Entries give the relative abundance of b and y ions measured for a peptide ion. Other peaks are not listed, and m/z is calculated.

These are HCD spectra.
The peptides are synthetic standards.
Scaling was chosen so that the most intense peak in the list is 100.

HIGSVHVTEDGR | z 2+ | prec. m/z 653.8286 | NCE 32
BEGIN PEAKS
ion at 175.119, 6 "y1";
ion at 232.140, 41 "y2";
ion at 251.150, 48 "b2";
ion at 347.167, 6 "y3";
ion at 395.204, 6 "b4";
ion at 407.196, 7 "y7^2";
ion at 528.757, 13 "y10^2";
ion at 577.258, 9 "y5";
ion at 585.299, 14 "y11^2";
ion at 676.326, 12 "y6";
ion at 730.399, 5 "b7";
ion at 813.385, 26 "y7";
ion at 912.453, 7 "y8";
ion at 999.485, 10 "y9";
ion at 1056.507, 100 "y10";
ion at 1075.517, 13 "b10";
ion at 1169.591, 15 "y11"
END PEAKS

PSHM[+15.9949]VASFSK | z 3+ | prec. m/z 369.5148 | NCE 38
BEGIN PEAKS
ion at 147.113, 47 "y1";
ion at 161.579, 11 "b3^2";
ion at 185.092, 3 "b2";
ion at 234.145, 100 "y2";
ion at 235.097, 31 "b4^2";
ion at 284.631, 13 "b5^2";
ion at 320.150, 1 "b6^2";
ion at 322.151, 70 "b3";
ion at 363.666, 2 "b7^2";
ion at 381.213, 26 "y3";
ion at 468.245, 27 "y4";
ion at 469.186, 33 "b4";
ion at 539.282, 19 "y5";
ion at 568.255, 6 "b5";
ion at 638.351, 6 "y6";
ion at 726.324, 2 "b7";
ion at 785.386, 1 "y7"
END PEAKS

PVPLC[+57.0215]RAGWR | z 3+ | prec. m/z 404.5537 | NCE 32
BEGIN PEAKS
ion at 175.119, 9 "y1";
ion at 197.128, 7 "b2";
ion at 323.183, 1 "y5^2";
ion at 361.198, 1 "y2";
ion at 362.202, 1 "b6^2";
ion at 403.198, 5 "y6^2";
ion at 418.220, 2 "y3";
ion at 459.740, 10 "y7^2";
ion at 489.257, 4 "y4";
ion at 508.266, 100 "y8^2";
ion at 557.801, 8 "y9^2";
ion at 645.358, 1 "y5";
ion at 805.389, 1 "y6"
END PEAKS

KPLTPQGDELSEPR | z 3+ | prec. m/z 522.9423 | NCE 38
BEGIN PEAKS
ion at 175.119, 50 "y1";
ion at 226.155, 15 "b2";
ion at 272.172, 85 "y2";
ion at 339.239, 11 "b3";
ion at 401.214, 10 "y3";
ion at 440.287, 43 "b4";
ion at 488.246, 100 "y4";
ion at 601.330, 44 "y5";
ion at 730.373, 15 "y6";
ion at 837.446, 11 "b8";
ion at 845.400, 11 "y7";
ion at 902.421, 30 "y8";
ion at 966.489, 11 "b9"
END PEAKS